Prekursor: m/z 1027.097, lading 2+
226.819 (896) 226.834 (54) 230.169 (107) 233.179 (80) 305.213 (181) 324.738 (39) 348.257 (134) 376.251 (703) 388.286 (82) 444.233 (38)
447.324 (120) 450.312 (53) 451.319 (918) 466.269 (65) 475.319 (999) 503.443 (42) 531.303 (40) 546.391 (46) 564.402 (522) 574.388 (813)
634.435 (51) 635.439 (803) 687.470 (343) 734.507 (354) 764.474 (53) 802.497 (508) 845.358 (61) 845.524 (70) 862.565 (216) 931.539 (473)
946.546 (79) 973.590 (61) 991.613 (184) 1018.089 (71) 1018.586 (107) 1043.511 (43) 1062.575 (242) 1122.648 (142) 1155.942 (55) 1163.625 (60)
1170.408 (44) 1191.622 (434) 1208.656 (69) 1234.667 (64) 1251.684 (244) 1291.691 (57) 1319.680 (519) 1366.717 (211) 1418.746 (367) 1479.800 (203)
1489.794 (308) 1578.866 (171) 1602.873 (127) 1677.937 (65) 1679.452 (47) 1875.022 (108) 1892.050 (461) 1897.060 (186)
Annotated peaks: 451.319 [y1 +K[TMTpro]]; 564.402 [y2 +L]; 635.439 [y3 +A]; 734.507 [y4 +V]; 862.565 [y5 +Q]; 991.613 [y6 +E]; 1122.648 [y7 +M]; 1251.684 [y8 +E]; 1366.717 [y9 +D]; 1479.800 [y10 +L]; 1578.866 [y11 +V]; 1677.937 [y12 +V]; 376.251 [b1 +[TMTpro]-A]; 475.319 [b2 +V]; 574.388 [b3 +V]; 687.470 [b4 +L]; 802.497 [b5 +D]; 931.539 [b6 +E]; 1062.575 [b7 +M]; 1191.622 [b8 +E]; 1319.680 [b9 +Q]; 1418.746 [b10 +V]; 1489.794 [b11 +A]; 1602.873 [b12 +L]; 973.590 [y6-H2O]; 1234.667 [y8-NH3]; 348.257 [a1]; 447.324 [a2]; 546.391 [a3]; 1163.625 [a8]; 1291.691 [a9]; 1018.089 [prec-H2O++]; 1018.586 [prec-NH3++]; 305.213 [cleaved tag]
Best hit: [TMTpro]-AVVLDEMEQVALK[TMTpro]
Probability correct: 0.99
Modified residues: a TMTpro tag on the N-terminus and a TMTpro tag on K13 | Elemental formula: C79[13C]14H159N17[15N]4O27S | Monoisotopic mass: 2052.1786 Da | Intensity explained: 79% | Bond coverage: 12 of 12 | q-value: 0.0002 | Protein match: Ribosome-binding ATPase YchF (ychF, Q6MJR2) | Residues: 181-193 | Precursor neutral mass: 2052.179 Da | Order not shown by the fragments: none

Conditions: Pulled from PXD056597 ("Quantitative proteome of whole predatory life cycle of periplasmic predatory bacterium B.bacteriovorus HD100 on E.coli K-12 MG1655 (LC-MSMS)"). organism=Bdellovibrio bacteriovorus HD100. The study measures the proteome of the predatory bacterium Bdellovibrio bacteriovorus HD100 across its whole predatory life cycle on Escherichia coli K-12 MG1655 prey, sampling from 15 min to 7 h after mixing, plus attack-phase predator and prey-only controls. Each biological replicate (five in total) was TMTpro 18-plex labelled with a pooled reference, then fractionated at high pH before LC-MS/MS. Experimental condition: strain: HD100 and K-12 MG1655; material: cell pellet; genotype: wild type; medium: Ca/HEPES buffer. For digestion, trypsin was used. Spectrometer: Orbitrap Fusion Lumos.